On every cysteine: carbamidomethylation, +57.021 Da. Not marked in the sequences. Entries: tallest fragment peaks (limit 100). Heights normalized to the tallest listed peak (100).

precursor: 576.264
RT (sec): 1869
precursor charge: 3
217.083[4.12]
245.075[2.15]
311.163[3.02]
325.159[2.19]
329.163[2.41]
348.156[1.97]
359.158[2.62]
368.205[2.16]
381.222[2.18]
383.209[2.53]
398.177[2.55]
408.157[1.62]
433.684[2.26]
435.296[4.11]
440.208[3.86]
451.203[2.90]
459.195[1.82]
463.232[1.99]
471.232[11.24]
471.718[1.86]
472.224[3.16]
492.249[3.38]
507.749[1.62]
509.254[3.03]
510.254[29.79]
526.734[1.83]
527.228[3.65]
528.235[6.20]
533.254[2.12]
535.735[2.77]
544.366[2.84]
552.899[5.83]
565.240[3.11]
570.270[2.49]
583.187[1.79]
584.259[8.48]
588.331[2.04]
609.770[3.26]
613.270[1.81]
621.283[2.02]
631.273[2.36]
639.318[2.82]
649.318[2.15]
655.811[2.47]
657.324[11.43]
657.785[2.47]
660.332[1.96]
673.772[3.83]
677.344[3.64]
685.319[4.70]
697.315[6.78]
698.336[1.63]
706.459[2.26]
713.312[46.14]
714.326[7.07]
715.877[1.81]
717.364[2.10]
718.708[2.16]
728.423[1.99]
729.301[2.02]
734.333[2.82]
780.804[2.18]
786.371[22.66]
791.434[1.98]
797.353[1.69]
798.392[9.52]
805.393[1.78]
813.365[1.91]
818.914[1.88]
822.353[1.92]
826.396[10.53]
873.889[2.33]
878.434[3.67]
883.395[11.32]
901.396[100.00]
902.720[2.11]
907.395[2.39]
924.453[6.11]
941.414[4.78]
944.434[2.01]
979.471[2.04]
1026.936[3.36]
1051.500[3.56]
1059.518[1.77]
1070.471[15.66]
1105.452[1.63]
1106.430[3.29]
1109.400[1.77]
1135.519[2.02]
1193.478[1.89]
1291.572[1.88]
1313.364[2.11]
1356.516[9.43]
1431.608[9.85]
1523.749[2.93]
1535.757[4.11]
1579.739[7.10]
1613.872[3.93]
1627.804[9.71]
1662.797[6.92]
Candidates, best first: {"M[Oxidation]IHEWIDEFEAYK": "99%"}
Theoretical neutral mass: 1725.7709 Da | Explained intensity: 54% | Bond coverage: 7 of 12 | Precursor neutral mass: 1725.770 Da
Peak annotations:
217.083 int(DE-CO)
245.075 int(DE)
329.163 y5++
348.156 b5-H2O++
451.203 y7++
463.232 b4-CH4SO
492.249 y4-H2O
507.749 y8++
510.254 y4
526.734 b8-H2O++
527.228 b4
535.735 b8++
570.270 parent-H2O+++
639.318 y5-H2O
657.324 y5
685.319 a5
713.312 b5
786.371 y6
826.396 b6
883.395 y7-H2O
901.396 y7
941.414 b7
1070.471 b8
1579.739 y12

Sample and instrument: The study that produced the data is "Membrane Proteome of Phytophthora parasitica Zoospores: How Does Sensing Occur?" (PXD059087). The biological material was derived from Phytophthora nicotianae. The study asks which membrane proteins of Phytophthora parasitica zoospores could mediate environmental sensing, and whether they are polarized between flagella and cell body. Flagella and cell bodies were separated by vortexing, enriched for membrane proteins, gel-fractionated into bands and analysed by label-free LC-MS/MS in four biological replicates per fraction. The digestion used trypsin. The mass spectrometer was timsTOF Pro.